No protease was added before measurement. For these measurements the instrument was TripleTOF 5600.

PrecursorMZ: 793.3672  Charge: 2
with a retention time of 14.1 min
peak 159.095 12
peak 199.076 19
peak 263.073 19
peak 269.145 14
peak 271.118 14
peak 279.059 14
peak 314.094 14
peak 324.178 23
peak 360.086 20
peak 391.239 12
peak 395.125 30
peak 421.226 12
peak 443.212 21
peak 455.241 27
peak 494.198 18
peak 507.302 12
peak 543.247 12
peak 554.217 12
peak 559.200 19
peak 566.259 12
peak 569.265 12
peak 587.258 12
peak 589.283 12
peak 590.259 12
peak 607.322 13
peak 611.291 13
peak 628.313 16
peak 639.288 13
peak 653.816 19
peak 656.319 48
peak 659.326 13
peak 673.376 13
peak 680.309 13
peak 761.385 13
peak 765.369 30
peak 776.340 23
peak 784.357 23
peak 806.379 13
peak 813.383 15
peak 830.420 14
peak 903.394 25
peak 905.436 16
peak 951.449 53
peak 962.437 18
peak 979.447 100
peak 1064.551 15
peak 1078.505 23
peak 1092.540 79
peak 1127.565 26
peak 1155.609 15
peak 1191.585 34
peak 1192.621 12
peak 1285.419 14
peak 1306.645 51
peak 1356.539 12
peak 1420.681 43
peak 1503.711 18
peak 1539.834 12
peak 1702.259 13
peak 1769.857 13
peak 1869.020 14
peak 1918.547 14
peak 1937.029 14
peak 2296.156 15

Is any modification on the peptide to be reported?
Yes, this peptide has oxidation on M12.

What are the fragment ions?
[(979.447, "b7"), (1092.540, "b8"), (1306.645, "b10"), (656.319, "b5"), (1420.681, "b11"), (1191.585, "b9"), (395.125, "y3"), (784.357, "parent-H2O^2"), (776.340, "b6-NH3"), (263.073, "y2-NH3"), (653.816, "b10^2"), (494.198, "y4"), (962.437, "b7-NH3"), (1064.551, "a8"), (639.288, "b5-NH3"), (590.259, "y5-NH3")]

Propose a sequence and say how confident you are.
1. LNYQHHWIVDNM[Oxidation] (firm, 99%)

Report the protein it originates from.
Transmembrane 9 superfamily member 2 (TM9SF2, Q99805), residues 148 to 159.